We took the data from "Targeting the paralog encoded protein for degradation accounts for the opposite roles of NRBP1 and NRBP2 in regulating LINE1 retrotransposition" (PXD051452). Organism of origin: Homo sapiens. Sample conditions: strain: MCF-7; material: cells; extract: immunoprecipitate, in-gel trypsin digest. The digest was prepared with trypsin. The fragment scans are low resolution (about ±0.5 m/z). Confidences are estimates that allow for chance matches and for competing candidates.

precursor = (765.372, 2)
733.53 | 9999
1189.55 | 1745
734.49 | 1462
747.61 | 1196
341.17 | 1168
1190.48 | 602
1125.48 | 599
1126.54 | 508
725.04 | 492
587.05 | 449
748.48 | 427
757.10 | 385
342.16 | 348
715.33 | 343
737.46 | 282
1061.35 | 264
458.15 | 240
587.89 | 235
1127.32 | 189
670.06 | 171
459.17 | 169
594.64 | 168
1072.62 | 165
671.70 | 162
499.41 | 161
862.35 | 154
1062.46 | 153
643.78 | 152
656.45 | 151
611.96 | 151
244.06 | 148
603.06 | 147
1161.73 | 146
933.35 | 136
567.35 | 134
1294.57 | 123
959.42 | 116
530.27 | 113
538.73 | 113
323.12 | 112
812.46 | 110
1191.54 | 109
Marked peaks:
341.17 → y3
458.15 → b4
587.05 → b5
715.33 → b6
1061.35 → b9
1062.46 → b9 isotope
1189.55 → b10
1190.48 → b10 isotope
Hits: {"ARTEEQM(ox)AQQPPK": "99%"}
Modifications: oxidation on M7
Elemental formula: C62H104N20O23S
Monoisotopic mass: 1528.7304 Da
Explained intensity: 21%
Backbone bonds with an ion: 5 of 12
Source protein: GRAM domain-containing protein 4 (GRAMD4, Q6IC98)
Taxon: Homo sapiens